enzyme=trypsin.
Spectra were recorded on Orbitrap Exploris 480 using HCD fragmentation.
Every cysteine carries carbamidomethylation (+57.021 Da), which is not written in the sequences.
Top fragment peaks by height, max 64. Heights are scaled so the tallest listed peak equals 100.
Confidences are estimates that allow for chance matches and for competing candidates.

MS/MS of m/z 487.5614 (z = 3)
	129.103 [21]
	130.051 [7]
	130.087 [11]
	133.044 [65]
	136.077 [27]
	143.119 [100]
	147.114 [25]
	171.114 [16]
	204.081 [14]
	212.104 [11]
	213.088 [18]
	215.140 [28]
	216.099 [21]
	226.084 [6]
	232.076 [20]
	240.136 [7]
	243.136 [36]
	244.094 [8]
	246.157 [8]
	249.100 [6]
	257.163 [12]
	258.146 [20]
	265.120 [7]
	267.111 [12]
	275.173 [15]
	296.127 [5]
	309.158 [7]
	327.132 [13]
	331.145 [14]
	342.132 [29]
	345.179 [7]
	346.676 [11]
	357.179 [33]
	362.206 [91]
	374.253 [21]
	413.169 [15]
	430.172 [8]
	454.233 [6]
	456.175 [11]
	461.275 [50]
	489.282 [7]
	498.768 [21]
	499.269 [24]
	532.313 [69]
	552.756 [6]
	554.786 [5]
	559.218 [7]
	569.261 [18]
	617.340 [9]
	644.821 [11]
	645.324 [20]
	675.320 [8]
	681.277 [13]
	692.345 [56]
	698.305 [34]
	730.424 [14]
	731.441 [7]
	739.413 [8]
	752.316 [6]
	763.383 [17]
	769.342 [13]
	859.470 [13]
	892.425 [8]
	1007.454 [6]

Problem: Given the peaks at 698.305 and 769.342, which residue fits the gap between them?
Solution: The match is alanine (A): gap 71.037, residue mass 71.037.

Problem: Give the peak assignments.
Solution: 129.10 [y1-H2O], 130.09 [y1-NH3], 133.04 [imm. C(cam)], 143.12 [AV-CO internal], 147.11 [y1], 171.11 [AV internal], 204.08 [AC-CO internal], 212.10 [NP internal], 213.09 [PD internal], 215.14 [a2], 216.10 [SQ internal], 226.08 [EN-H2O internal], 232.08 [AC internal], 243.14 [b2], 244.09 [EN internal], 257.16 [y2-H2O], 258.15 [y2-NH3], 275.17 [y2], 327.13 [NPD internal], 331.15 [CAV internal], 342.13 [PDE internal], 345.18 [y3-NH3], 346.68 [y6(2+)], 357.18 [b3], 362.21 [y3], 413.17 [PDEA internal], 454.23 [b4], 456.18 [ENPD internal], 461.28 [y4], 532.31 [y5], 552.76 [y10(2+)], 569.26 [b5], 675.32 [y6-NH3], 681.28 [b6-NH3], 692.35 [y6], 698.31 [b6], 752.32 [b7-NH3], 763.38 [y7], 769.34 [b7], 892.43 [y8], 1007.45 [y9]

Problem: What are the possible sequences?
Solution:
  LENPDEACAVSQK [confident]

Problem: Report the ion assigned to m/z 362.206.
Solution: The peak at m/z 362.206 is the ion y3, which here means the last 3 residues (SQK), charge 1+.

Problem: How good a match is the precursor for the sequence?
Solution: The calculated m/z is 487.5610, so the error is +0.7 ppm.